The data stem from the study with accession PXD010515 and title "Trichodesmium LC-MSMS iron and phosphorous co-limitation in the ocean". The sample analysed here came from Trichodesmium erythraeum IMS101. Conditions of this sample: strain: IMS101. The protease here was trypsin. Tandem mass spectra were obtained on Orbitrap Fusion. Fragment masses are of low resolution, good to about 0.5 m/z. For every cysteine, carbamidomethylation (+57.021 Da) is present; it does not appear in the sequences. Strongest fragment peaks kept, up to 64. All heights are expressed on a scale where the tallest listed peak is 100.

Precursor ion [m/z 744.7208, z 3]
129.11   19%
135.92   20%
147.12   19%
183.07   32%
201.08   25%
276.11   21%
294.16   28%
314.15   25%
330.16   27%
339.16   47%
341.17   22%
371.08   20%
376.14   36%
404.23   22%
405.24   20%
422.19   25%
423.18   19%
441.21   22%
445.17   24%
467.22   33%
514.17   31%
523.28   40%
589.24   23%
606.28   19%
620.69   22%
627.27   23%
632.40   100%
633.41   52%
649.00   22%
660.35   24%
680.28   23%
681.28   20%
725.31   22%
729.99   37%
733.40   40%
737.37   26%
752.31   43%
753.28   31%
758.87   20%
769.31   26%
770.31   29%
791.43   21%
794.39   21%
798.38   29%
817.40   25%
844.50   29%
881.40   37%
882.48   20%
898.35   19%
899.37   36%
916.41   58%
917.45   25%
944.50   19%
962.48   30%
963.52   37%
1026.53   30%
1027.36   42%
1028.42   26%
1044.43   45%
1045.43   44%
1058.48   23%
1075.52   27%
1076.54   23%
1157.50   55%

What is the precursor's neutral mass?
Using (m/z − 1.00728) × 3, the mass is 2231.141 Da.

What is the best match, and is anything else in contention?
{"QQHPDYFQILTQTPIQFK": "confident, 99%"}

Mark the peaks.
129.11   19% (y1-18 or b2^2)
135.92   20% (Imm-Y)
147.12   19% (y1)
183.07   32% (?)
201.08   25% (?)
276.11   21% (y2-18)
294.16   28% (y2)
314.15   25% (?)
330.16   27% (?)
339.16   47% (?)
341.17   22% (?)
371.08   20% (?)
376.14   36% (b3-18)
404.23   22% (y3-18)
405.24   20% (?)
422.19   25% (y3)
423.18   19% (?)
441.21   22% (?)
445.17   24% (?)
467.22   33% (?)
514.17   31% (?)
523.28   40% (?)
589.24   23% (b5-17)
606.28   19% (b5)
620.69   22% (?)
627.27   23% (?)
632.40   100% (y5)
633.41   52% (y5 13C)
649.00   22% (?)
660.35   24% (?)
680.28   23% (?)
681.28   20% (?)
725.31   22% (?)
729.99   37% (?)
733.40   40% (y6)
737.37   26% (?)
752.31   43% (b6-17)
753.28   31% (?)
758.87   20% (?)
769.31   26% (b6)
770.31   29% (?)
791.43   21% (?)
794.39   21% (?)
798.38   29% (?)
817.40   25% (?)
844.50   29% (?)
881.40   37% (?)
882.48   20% (?)
898.35   19% (b7-18)
899.37   36% (b7-17)
916.41   58% (b7)
917.45   25% (b7 13C)
944.50   19% (y8-18)
962.48   30% (y8)
963.52   37% (?)
1026.53   30% (?)
1027.36   42% (b8-17)
1028.42   26% (b8-17 13C)
1044.43   45% (b8)
1045.43   44% (?)
1058.48   23% (?)
1075.52   27% (y9)
1076.54   23% (?)
1157.50   55% (b9)